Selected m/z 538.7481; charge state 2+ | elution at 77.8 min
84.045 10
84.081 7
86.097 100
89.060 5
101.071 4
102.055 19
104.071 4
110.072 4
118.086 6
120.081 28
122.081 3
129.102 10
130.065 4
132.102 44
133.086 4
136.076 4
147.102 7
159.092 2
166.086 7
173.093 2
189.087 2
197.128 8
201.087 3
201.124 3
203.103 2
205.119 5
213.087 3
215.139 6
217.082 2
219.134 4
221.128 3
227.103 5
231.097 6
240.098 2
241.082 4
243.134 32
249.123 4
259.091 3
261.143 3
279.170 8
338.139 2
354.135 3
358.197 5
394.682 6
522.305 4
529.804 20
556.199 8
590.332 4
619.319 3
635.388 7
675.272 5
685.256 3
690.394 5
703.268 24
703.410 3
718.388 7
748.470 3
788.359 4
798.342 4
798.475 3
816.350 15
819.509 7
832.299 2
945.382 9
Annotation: 84.045 immonium E-H2O, 86.097 immonium L/I, 102.055 immonium E, 110.072 immonium H, 120.081 immonium F, 132.102 y1, 189.087 a2, 217.082 b2, 243.134 y2-H2O, 261.143 y2, 354.135 b3, 556.199 b5, 675.272 a6, 685.256 b6-H2O, 703.268 b6, 788.359 a7, 798.342 b7-H2O, 816.350 b7, 945.382 b8
Peptide call: SEHSDFLEL (99%)
Monoisotopic mass: 1075.4822 Da; Mass error: -0.5 ppm; Share of listed intensity explained: 59%; Bond coverage: 6 of 8; Protein's organism: Homo sapiens

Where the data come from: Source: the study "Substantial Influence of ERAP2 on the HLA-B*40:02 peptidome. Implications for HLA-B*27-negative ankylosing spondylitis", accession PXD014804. Biological source: Homo sapiens. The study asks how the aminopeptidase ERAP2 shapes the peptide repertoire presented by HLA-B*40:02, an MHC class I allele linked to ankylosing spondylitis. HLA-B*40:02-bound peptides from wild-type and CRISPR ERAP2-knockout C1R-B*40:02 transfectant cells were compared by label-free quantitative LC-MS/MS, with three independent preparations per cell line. Conditions of this sample: strain: HMy2.C1R transfected with HLA-B*40:02; material: B lymphoblastoid cells; extract: HLA class I-bound peptides (W6/32 immunoaffinity, acid elution). The experiment did not involve protease digestion of the sample. Fragmentation was carried out by HCD, with Q Exactive as the instrument.